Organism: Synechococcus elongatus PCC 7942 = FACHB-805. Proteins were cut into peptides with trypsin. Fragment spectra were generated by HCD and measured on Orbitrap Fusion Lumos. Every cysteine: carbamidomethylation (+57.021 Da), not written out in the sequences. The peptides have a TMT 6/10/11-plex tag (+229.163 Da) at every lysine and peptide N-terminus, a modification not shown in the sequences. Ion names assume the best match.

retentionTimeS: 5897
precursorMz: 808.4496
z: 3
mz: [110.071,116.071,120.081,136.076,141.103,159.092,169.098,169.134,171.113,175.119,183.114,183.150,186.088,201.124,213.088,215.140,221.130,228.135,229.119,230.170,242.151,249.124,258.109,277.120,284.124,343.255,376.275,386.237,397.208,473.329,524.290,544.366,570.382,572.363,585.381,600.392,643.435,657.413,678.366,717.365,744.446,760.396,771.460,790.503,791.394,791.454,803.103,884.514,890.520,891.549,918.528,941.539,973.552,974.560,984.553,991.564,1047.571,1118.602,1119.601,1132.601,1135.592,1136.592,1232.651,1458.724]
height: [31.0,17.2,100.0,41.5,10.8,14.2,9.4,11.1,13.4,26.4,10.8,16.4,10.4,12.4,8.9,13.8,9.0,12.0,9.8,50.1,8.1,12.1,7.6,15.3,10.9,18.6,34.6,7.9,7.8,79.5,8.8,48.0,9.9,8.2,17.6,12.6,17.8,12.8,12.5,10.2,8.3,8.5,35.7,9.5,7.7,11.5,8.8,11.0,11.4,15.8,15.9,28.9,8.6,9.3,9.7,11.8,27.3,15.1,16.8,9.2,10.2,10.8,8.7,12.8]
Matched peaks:
m/z 376.28: y1 +K
m/z 473.33: y2 +P
m/z 544.37: y3 +A
m/z 643.44: y4 +V
m/z 790.50: y5 +F
m/z 891.55: y6 +T
m/z 343.26: b1 +L
m/z 585.38: b3 +LE
m/z 771.46: b4 +W
m/z 918.53: b5 +F
m/z 1047.57: b6 +E
m/z 1118.60: b7 +A
m/z 1232.65: b8 +N
m/z 141.10: internal AP-CO
m/z 169.10: internal AP
m/z 171.11: internal VA
m/z 183.11: internal VT-H2O
m/z 186.09: internal AN
m/z 201.12: internal VT
m/z 221.13: internal TF-CO
m/z 249.12: internal TF
m/z 277.12: internal FE
m/z 120.08: imm. F
m/z 159.09: imm. W
m/z 230.17: tag ion
m/z 1119.60: b7 13C
Suggested sequence: LLEWFEANNSVTFVAPK
Match confidence: 0.99
PTMs: only the fixed ones | Chemical formula: C109[13C]8H177N23[15N]2O30 | Calculated monoisotopic mass: 2422.3302 Da | Precursor error: -1.3 ppm | Backbone bonds with an ion: 13 of 16 | Order not shown by the fragments: L2-E3, N9-V11
Apparently also in the isolation window: LYGDLVTILAPDAATNWK, 3+, precursor 807.13. Ions: b4 678.37, b5 791.45, b6 890.52, b7 991.56